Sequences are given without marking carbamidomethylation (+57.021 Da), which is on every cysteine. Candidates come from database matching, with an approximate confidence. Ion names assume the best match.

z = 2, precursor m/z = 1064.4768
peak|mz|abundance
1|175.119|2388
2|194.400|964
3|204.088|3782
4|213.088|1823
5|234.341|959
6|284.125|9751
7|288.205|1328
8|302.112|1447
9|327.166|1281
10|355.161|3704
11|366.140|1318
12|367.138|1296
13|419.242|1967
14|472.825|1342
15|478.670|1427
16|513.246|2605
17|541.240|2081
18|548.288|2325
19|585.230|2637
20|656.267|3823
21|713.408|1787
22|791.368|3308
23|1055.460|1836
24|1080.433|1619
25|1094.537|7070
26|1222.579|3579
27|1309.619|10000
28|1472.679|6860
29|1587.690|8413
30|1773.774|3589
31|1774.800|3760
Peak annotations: y1+ +R 175.119, y2+ +I 288.205, y3+ +M 419.242, y4+ +E 548.288, y6+ +NE 791.368, y9+ +GFV 1094.537, y10+ +Q 1222.579, y11+ +S 1309.619, y12+ +Y 1472.679, y13+ +D 1587.690, y14+ +W 1773.774, b3+ +APD 284.125, b4+ +A 355.161, b5+ +W 541.240, b6+ +D 656.267, a4+ 327.166, a5+ 513.246, precursor-H2O++ 1055.460, internal PD 213.088, internal WD 302.112, internal PDAWD 585.230
Best match: APDAWDYSQGFVNEEMIR
Conf.: 99%
Also possible: -
Modifications: none | Chemical formula: C94H134N24O31S | Precursor error: +1.1 ppm | Cleavages seen: 12 of 17 | From protein: NADH-cytochrome b5 reductase 3 (Cyb5r3, Q9DCN2) | Location: 242-259 | Taxon: Mus musculus

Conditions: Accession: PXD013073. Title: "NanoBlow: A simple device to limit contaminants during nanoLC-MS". Biological source: Mus musculus. Sample details: material: brain tryptic digest; dose: 100 ng peptide injected. Proteolysis: trypsin. Fragmentation by HCD; spectra measured on Q Exactive.